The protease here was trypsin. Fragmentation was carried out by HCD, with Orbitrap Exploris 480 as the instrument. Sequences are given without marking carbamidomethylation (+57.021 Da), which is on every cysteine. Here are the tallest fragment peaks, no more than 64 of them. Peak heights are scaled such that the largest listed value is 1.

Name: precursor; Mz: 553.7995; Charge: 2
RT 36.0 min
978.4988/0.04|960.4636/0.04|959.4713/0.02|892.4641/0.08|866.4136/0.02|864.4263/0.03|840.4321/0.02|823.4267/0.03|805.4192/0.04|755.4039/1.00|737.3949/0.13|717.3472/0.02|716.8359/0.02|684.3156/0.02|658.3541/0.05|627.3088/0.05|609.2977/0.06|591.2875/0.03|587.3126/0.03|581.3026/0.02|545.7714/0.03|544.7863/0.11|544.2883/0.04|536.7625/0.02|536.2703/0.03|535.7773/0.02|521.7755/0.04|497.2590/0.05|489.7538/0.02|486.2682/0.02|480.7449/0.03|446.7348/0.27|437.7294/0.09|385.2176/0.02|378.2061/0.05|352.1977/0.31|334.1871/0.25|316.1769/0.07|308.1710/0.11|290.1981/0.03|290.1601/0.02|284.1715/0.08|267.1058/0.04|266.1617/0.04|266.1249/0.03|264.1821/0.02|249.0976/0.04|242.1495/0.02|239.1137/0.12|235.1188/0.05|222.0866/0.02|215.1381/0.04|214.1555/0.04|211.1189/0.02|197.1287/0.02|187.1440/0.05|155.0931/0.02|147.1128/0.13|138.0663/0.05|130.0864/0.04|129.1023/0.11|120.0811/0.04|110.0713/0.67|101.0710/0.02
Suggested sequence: ITHQTLEHK
P(correct): 99%
Formula: C48H79N15O15; Mass error: -3.2 ppm; Bonds covered: 6 of 8; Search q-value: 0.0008; Residues the ladder does not order: Q4-T5, L6-E7
Ion assignments:
147.1128 y1
284.1715 y2
755.4039 y6
378.2061 y6++
892.4641 y7
446.7348 y7++
497.2590 y8++
215.1381 b2
352.1977 b3
581.3026 b5
823.4267 b7
480.7449 b8++
129.1023 y1-H2O
130.0864 y1-NH3
266.1617 y2-H2O
737.3949 y6-H2O
437.7294 y7-H2O++
197.1287 b2-H2O
334.1871 b3-H2O
805.4192 b7-H2O
187.1440 a2
211.1189 int. TH-CO
239.1137 int. TH
266.1249 int. HQ
101.0710 imm. Q
110.0713 imm. H